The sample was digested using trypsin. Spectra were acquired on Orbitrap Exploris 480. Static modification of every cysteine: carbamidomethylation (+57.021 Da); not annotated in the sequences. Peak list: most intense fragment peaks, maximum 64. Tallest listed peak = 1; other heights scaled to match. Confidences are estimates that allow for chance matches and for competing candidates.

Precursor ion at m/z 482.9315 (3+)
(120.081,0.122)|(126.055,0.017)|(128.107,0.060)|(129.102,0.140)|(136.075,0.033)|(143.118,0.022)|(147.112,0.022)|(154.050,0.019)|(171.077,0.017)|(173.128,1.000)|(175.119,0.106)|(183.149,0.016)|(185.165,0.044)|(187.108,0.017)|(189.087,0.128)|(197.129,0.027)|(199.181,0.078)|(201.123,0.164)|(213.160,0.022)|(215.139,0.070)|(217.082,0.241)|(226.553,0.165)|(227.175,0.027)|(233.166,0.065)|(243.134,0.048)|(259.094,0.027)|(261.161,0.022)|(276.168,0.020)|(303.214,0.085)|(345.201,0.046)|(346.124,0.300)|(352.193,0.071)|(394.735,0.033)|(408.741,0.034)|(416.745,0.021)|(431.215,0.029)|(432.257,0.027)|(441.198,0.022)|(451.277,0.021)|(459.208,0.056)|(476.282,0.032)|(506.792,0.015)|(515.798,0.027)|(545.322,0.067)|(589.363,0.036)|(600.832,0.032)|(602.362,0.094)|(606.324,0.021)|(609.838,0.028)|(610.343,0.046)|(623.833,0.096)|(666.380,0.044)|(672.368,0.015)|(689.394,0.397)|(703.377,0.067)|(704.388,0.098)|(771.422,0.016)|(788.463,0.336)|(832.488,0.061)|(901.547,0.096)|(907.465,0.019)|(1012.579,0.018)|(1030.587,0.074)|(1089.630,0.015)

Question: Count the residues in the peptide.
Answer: 13 amino acid residues.

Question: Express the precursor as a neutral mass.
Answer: The value is 1445.773 Da, the product of (m/z − 1.00728) and 3.

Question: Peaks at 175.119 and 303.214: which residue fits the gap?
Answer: Peak-to-peak difference 128.095; matches lysine (K), residue mass 128.095.

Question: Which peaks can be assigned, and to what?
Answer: 175.119 y1 +R, 303.214 y2 +K, 432.257 y3 +E, 602.362 y5 +GI, 689.394 y6 +S, 345.201 y6²⁺, 788.463 y7 +V, 394.735 y7²⁺, 901.547 y8 +I, 451.277 y8²⁺, 1030.587 y9 +E, 515.798 y9²⁺, 623.833 y11²⁺ +SE, 201.123 b2 +SI, 672.368 y6-NH3, 1012.579 y9-H2O, 506.792 y9-H2O²⁺, 173.128 a2, 185.165 int. IV-CO, 187.108 int. VS, 189.087 int. SE-CO, 213.160 int. IV, 215.139 int. EI-CO, 217.082 int. SE, 243.134 int. EI, 259.094 int. EE, 346.124 int. SEE, 459.208 int. ISEE

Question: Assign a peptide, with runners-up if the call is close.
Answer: SISEEIVSGIEKR
ID confidence: near certain
Looks chimeric with: ILESGLKDLSITR, 3+, precursor 482.28. Ions: 227.175 b2, 276.168 y2, 476.282 y4, 589.363 y5, 832.488 y7, 1089.630 y10